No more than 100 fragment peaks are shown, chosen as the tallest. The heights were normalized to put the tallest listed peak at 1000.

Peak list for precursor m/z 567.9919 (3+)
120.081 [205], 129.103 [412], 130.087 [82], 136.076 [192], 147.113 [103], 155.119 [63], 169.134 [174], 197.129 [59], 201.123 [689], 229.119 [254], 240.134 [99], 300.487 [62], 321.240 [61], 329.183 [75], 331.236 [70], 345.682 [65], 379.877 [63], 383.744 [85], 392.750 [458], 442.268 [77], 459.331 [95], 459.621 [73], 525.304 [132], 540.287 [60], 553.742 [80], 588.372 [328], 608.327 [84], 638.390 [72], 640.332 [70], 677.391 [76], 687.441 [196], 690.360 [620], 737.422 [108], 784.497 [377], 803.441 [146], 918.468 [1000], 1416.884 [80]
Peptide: DLFRGTLDPVEKALK
Certainty: confident
Theoretical neutral mass: 1700.9461 Da; Error: +4.5 ppm; Backbone bonds with an ion: 9 of 14; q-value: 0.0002; Order taken from the database: D1-L2, F3-T6, A13-L14
Annotated peaks: 918.468: b8 | 201.123: a2 | 690.360: b6 | 392.750: y7 2+ | 129.103: y1-H2O | 784.497: y7 | 588.372: y5 | 229.119: b2 | 120.081: immonium F | 687.441: y6 | 169.134: int(PV-CO) | 803.441: b7 | 525.304: int(PVEKA) | 737.422: y13 2+ | 147.113: y1 | 459.331: y4 | 383.744: y7-H2O 2+ | 130.087: y1-NH3 | 442.268: int(EKAL) | 329.183: int(EKA) | 638.390: int(PVEKAL) | 331.236: y3 | 345.682: b6 2+ | 197.129: int(PV)

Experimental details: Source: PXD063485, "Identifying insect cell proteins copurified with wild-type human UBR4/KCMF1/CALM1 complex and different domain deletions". In terms of species, the sample is from Trichoplusia ni. The sample: strain: High Five cells; material: purified recombinant human UBR4/KCMF1/CALM1 complex with copurified insect proteins; extract: HisTrap affinity and size-exclusion purification. Cleaved with Asp-N. The peptide ions were fragmented by HCD; the mass spectrometer was Orbitrap Exploris 480.